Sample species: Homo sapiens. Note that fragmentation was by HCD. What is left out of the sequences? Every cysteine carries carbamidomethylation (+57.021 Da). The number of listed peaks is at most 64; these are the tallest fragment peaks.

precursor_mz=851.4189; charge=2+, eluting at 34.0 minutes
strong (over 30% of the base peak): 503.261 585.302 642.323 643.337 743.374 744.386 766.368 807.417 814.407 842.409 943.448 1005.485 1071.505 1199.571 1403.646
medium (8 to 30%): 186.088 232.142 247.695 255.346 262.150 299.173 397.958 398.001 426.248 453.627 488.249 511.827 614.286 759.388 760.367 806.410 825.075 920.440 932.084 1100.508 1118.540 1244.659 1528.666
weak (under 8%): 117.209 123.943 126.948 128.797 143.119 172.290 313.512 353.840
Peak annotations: 642.323 is y6, 585.302 is y5, 743.374 is y7, 814.407 is y8, 1403.646 is y13, 842.409 is parent-18^2+, 766.368 is y14^2+, 1071.505 is y10, 1199.571 is y11, 503.261 is b5, 943.448 is y9, 488.249 is y4, 759.388 is b7, 299.173 is b3, 614.286 is b6-17, 262.150 is y2, 1100.508 is b11-17, 186.088 is internal QG, 143.119 is a2
Leading candidate: GLQGFQQEATGPPESR
Confidence: 0.99
Could also be: nothing close
Source protein: Coiled-coil domain-containing protein 40 (CCDC40, Q4G0X9) | Order taken from the database: G1-L2, G4-F5, P13-E14, S15-R16